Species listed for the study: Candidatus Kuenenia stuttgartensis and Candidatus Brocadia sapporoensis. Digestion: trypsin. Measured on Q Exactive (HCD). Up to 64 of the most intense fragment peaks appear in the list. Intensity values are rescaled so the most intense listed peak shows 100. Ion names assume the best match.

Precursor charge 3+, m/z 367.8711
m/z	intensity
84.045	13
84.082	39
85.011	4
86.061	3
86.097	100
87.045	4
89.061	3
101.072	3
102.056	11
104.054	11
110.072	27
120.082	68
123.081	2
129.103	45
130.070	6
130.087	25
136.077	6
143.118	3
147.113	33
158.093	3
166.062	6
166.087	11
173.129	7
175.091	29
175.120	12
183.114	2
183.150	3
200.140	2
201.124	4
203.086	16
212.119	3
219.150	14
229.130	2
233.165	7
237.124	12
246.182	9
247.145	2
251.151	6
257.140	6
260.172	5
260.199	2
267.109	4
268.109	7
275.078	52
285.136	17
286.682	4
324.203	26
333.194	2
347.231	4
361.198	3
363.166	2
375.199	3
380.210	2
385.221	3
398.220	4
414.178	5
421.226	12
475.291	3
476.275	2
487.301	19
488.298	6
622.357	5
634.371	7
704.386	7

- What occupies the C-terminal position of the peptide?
  K = lysine.

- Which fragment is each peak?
  147.113 -> y1, 246.182 -> y2, 347.231 -> y3, 476.275 -> y4, 704.386 -> y6, 421.226 -> y7++, 398.220 -> b3, 129.103 -> y1-H2O, 130.087 -> y1-NH3, 380.210 -> b3-H2O, 233.165 -> a2, 414.178 -> internal FHE, 84.045 -> Imm-E-H2O, 84.082 -> Imm-K-NH3, 86.097 -> Imm-L/I, 102.056 -> Imm-E, 110.072 -> Imm-H, 120.082 -> Imm-F

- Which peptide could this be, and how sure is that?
  LFHEVETVK
How sure: 99%

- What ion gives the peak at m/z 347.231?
  Peak m/z 347.231 -> y3: the last 3 residues (TVK), charge 1+.

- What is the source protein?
  DNA-directed RNA polymerase subunit beta (rpoB, Q1Q128, Kuenenia stuttgartiensis), residues 207 to 215.